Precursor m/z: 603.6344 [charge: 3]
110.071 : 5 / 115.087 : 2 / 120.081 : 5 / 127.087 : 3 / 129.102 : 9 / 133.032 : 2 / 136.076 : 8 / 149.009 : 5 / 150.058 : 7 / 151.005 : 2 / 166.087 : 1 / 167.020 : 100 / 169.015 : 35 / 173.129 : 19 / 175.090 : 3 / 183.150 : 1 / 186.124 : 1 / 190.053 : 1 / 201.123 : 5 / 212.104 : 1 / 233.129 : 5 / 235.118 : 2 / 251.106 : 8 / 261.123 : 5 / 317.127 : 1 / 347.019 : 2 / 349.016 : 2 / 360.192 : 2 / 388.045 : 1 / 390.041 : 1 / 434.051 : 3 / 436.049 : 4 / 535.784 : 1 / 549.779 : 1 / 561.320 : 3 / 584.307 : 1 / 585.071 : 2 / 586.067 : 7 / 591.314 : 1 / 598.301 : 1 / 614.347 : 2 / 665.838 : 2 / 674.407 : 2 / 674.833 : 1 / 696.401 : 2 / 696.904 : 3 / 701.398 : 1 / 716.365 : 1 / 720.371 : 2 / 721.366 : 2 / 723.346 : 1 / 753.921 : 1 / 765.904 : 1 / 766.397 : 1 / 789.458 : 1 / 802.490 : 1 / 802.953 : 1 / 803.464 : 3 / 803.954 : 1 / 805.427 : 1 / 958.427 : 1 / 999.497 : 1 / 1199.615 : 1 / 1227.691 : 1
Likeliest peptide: SIYPHGSTDKLPYVTM
Estimated confidence: very strong
Chemical formula: C82H125N19O25S | Share of listed intensity explained: 19% | Protein: Proteasome subunit beta type-7 (PSMB7, Q99436) | Protein positions: 155-170 | Observed mass: 1807.881 Da
Assigned peaks:
110.071 : 5 [imm. H] / 115.087 : 2 [?] / 120.081 : 5 [?] / 127.087 : 3 [?] / 129.102 : 9 [?] / 133.032 : 2 [?] / 136.076 : 8 [imm. Y] / 149.009 : 5 [?] / 150.058 : 7 [y1] / 151.005 : 2 [?] / 166.087 : 1 [?] / 167.020 : 100 [?] / 169.015 : 35 [?] / 173.129 : 19 [a2] / 175.090 : 3 [?] / 183.150 : 1 [?] / 186.124 : 1 [?] / 190.053 : 1 [?] / 201.123 : 5 [b2] / 212.104 : 1 [?] / 233.129 : 5 [?] / 235.118 : 2 [?] / 251.106 : 8 [y2] / 261.123 : 5 [?] / 317.127 : 1 [?] / 347.019 : 2 [?] / 349.016 : 2 [?] / 360.192 : 2 [?] / 388.045 : 1 [?] / 390.041 : 1 [?] / 434.051 : 3 [?] / 436.049 : 4 [?] / 535.784 : 1 [?] / 549.779 : 1 [?] / 561.320 : 3 [?] / 584.307 : 1 [?] / 585.071 : 2 [?] / 586.067 : 7 [?] / 591.314 : 1 [?] / 598.301 : 1 [b5] / 614.347 : 2 [?] / 665.838 : 2 [?] / 674.407 : 2 [?] / 674.833 : 1 [y12^2] / 696.401 : 2 [?] / 696.904 : 3 [?] / 701.398 : 1 [?] / 716.365 : 1 [?] / 720.371 : 2 [?] / 721.366 : 2 [b13-H2O^2] / 723.346 : 1 [?] / 753.921 : 1 [?] / 765.904 : 1 [?] / 766.397 : 1 [?] / 789.458 : 1 [?] / 802.490 : 1 [?] / 802.953 : 1 [?] / 803.464 : 3 [?] / 803.954 : 1 [?] / 805.427 : 1 [?] / 958.427 : 1 [b9] / 999.497 : 1 [?] / 1199.615 : 1 [b11] / 1227.691 : 1 [?]

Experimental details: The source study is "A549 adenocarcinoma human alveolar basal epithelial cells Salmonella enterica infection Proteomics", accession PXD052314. Species listed for the study: Escherichia coli and Homo sapiens. Conditions of this sample: strain: A549; material: cells. The samples were not digested with a protease. The measurements used Orbitrap Exploris 480 as the mass spectrometer and HCD for fragmentation.